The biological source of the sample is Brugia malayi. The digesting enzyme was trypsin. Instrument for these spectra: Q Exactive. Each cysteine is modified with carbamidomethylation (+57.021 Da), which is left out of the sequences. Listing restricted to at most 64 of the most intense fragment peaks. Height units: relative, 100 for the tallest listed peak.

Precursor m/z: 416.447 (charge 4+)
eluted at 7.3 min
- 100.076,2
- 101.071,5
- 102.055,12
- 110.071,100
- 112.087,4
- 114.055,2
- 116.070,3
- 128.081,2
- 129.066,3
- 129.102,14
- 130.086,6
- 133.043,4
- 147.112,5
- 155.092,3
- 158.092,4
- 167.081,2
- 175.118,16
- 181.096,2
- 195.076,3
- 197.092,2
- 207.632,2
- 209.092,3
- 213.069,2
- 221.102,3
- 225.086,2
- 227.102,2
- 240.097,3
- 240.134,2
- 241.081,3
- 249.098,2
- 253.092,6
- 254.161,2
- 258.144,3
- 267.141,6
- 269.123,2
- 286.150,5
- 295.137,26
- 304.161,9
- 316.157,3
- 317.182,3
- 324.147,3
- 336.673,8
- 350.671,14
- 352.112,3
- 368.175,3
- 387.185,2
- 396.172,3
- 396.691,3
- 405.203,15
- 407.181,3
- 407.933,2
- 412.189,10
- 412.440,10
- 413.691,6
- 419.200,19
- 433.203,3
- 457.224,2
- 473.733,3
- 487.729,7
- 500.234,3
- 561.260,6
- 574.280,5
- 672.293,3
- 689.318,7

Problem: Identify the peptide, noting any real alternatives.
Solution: RREEEHHQQEER
Conf.: 99%

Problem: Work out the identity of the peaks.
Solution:
imm H 110.071
b6²⁺ 419.200
y1 175.118
b5²⁺ 350.671
imm E 102.055
prec-NH3⁴⁺ 13C 412.440
prec-NH3⁴⁺ 412.189
y2 304.161
b7²⁺ 487.729
y5 689.318
y6²⁺ 413.691
y4 561.260
imm Q 101.071
b4²⁺ 286.150
y1-NH3 158.092
imm R-NH3 112.087
y5-NH3 672.293
b8³⁺ 368.175
y3 433.203

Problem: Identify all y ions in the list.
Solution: y1, y2, y3, y4, y5 and y6.

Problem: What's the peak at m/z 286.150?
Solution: The peak at m/z 286.150 belongs to b4²⁺, i.e. the first 4 residues (RREE), charge 2+.

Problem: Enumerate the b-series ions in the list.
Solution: b4, b5, b6, b7 and b8.